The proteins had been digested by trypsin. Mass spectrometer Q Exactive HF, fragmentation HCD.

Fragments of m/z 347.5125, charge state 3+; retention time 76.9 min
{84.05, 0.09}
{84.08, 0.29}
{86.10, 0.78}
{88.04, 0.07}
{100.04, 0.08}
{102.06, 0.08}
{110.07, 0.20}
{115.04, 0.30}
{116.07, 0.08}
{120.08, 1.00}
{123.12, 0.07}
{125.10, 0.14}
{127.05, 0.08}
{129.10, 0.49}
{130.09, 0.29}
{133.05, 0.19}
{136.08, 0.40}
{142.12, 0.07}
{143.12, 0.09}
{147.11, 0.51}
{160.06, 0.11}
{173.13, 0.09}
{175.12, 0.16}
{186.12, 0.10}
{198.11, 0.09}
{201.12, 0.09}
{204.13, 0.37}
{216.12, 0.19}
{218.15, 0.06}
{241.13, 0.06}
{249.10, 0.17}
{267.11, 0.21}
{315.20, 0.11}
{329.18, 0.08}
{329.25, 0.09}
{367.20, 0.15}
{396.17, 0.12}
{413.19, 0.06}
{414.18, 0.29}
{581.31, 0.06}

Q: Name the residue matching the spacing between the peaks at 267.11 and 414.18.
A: Difference 147.07, in line with phenylalanine (F) (residue mass 147.07).

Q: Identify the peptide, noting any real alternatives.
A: EHFIFYGK (confidence 0.98)

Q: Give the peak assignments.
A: 84.05 [imm(E-H2O)], 84.08 [imm(K-NH3)], 86.10 [imm(L/I)], 102.06 [a1], 110.07 [imm(H)], 120.08 [imm(F)], 129.10 [y1-H2O], 130.09 [y1-NH3], 136.08 [imm(Y)], 147.11 [y1], 186.12 [y2-H2O], 204.13 [y2], 249.10 [b2-H2O], 267.11 [b2], 367.20 [y3], 396.17 [b3-H2O], 414.18 [b3]